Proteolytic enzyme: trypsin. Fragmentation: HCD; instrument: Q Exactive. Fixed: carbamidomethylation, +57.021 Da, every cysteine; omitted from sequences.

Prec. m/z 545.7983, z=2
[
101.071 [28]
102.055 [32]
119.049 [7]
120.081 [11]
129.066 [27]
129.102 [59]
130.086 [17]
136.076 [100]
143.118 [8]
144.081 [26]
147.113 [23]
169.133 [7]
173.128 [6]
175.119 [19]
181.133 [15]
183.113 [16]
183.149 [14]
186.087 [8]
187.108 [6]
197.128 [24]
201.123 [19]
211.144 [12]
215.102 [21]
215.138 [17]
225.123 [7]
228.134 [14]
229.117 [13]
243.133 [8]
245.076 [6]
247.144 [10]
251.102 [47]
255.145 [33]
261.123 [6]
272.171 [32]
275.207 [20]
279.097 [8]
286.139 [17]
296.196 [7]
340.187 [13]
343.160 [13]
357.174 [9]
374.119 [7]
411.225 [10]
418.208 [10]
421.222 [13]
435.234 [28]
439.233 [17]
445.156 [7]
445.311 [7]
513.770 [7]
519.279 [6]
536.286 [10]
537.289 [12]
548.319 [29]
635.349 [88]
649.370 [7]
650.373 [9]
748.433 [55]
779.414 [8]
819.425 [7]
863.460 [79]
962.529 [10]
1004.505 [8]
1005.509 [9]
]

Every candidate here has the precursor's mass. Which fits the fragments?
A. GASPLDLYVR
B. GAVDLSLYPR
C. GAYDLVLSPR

GAVDLSLYPR, labeled B. The counts of b and y ions that match are 3 for A, 12 for B and 5 for C.

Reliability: 0.99
Peak identities: 101.07 = a2, 129.07 = b2, 136.08 = imm Y, 173.13 = int LS-28, 175.12 = y1, 183.11 = int LS-18, 187.11 = int VD-28, 201.12 = int LS, 215.10 = int VD, 228.13 = b3, 229.12 = int DL, 255.15 = y2-17, 261.12 = int YP, 272.17 = y2, 286.14 = int AVD, 343.16 = b4, 418.21 = y3-17, 435.23 = y3, 537.29 = prec-17^2, 548.32 = y4, 635.35 = y5, 748.43 = y6, 819.43 = b8, 863.46 = y7, 962.53 = y8